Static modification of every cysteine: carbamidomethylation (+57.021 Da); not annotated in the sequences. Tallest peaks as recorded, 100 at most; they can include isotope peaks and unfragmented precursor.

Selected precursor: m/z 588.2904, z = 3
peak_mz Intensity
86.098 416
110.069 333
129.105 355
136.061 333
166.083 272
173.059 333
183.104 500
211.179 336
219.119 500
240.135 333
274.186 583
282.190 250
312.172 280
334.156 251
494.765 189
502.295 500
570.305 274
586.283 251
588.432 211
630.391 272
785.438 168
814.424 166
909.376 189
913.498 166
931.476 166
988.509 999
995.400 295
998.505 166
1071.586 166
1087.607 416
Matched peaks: y2 at 274.186; y4 at 502.295; y5 at 630.391; y8 at 931.476; y9 at 988.509; y9 2+ at 494.765
Best match: GDASVM[+15.9949]VVGEGDKVEVR
Confidence in the match: probable, 90%
Could also be: none
Modified residues: oxidation on M6
Monoisotopic mass: 1761.8567 Da
Precursor mass error: -4.2 ppm
Cleavages seen: 5 of 16
Stretches of unproven order: G1-V8, E10-D12, V14-E15, V16-R17

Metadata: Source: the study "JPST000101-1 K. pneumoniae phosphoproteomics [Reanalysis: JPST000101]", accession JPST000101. In terms of species, the sample is from Klebsiella pneumoniae. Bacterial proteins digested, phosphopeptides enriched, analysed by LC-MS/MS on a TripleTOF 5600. Sample details: extract: phosphopeptide enrichment. The sample was digested using trypsin. Acquisition instrument: TripleTOF 5600.